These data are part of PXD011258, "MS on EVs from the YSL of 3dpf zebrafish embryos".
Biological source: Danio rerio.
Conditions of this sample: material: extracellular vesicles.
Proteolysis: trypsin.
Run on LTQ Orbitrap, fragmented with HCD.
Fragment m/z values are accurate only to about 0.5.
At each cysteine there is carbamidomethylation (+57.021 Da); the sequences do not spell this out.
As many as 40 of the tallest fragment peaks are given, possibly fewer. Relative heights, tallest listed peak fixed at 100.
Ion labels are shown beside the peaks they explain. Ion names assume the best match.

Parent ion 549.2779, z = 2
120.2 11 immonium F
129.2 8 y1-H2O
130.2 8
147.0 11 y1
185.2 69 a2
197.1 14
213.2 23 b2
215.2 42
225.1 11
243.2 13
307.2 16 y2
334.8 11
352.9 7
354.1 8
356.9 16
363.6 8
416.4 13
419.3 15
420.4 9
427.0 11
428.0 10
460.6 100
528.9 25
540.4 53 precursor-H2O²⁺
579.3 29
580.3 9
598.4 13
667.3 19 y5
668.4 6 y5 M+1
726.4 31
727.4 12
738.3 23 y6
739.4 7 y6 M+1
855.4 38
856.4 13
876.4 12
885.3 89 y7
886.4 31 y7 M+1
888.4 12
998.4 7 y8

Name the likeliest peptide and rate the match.
VIFACSICK, firm, 99%

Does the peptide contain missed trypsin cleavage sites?
No, none.

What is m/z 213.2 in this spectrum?
For m/z 213.2, the assignment is b2: the first 2 residues (VI), charge 1+.

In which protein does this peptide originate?
A kinase (PRKA) anchor protein 8-like (akap8l, A0A0H2UKW6), residues 368 to 376.

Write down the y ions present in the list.
y1, y2, y5, y6, y7 and y8.